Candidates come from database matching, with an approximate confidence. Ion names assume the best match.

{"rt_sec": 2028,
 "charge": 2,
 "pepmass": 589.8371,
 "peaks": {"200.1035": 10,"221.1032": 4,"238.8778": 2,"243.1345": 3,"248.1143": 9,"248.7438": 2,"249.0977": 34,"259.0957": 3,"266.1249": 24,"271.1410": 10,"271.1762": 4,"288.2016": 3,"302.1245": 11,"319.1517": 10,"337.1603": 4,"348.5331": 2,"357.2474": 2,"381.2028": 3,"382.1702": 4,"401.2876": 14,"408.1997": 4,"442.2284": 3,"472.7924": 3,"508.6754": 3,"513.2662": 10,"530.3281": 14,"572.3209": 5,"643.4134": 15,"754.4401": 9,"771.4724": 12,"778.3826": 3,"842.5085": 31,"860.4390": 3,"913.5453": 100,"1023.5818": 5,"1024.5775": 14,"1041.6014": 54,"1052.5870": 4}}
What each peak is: 913.5453 -> y8+ | 1041.6014 -> y9+ | 249.0977 -> b2-NH3+ | 842.5085 -> y7+ | 266.1249 -> b2+ | 643.4134 -> y5+ | 1024.5775 -> y9-NH3+ | 401.2876 -> y3+ | 530.3281 -> y4+ | 771.4724 -> y6+ | 271.1410 -> int QAA | 319.1517 -> b3-H2O+ | 200.1035 -> int QA | 248.1143 -> b2-H2O+ | 754.4401 -> y6-NH3+ | 1023.5818 -> y9-H2O+ | 408.1997 -> b4+ | 337.1603 -> b3+ | 271.1762 -> y2-NH3+ | 243.1345 -> int LE | 288.2016 -> y2+ | 442.2284 -> int AQLE | 778.3826 -> b7+
First choice: HQAAQLEIIR
Probability: 99%
Chemical formula: C51H87N17O15 | Calculated mass: 1177.6568 Da | Precursor mass error: +2.5 ppm | Share of listed intensity explained: 86% | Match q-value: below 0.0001 | Measured neutral mass: 1177.660 Da | Order not shown by the fragments: I9-R10

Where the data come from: Taxonomy: Leishmania mexicana MHOM/GT/2001/U1103. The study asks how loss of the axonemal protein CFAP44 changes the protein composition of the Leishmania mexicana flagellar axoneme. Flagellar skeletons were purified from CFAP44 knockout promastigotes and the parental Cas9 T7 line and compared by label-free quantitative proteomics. Recorded for this sample: strain: MHOM/GT/2001/U1103 Cas9 T7; material: flagellar skeletons (axonemes) of promastigotes; genotype: parental (Cas9 T7); extract: detergent- and salt-insoluble flagellar skeleton fraction. enzyme=trypsin. The measurements used Q Exactive as the mass spectrometer and HCD for fragmentation.